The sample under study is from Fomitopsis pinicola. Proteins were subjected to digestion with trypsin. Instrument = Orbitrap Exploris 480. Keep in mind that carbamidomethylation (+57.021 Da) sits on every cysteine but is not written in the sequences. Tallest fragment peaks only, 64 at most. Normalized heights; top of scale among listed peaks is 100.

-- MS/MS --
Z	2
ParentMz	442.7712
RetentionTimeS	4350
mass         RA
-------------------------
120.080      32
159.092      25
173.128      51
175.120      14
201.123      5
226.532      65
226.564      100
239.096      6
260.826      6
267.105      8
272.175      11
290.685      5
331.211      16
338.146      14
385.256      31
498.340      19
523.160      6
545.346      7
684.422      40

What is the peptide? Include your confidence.
SLWLPIR
Match probability: 0.98
Also possible: none

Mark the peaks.
a2 (173.128), y5 (684.422), y3 (385.256), W immonium (159.092), y4 (498.340), y1 (175.120), b2 (201.123)

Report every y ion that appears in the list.
y1, y3, y4 and y5.

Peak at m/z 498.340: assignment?
At m/z 498.340: y4, corresponding to the last 4 residues (LPIR), charge 1+.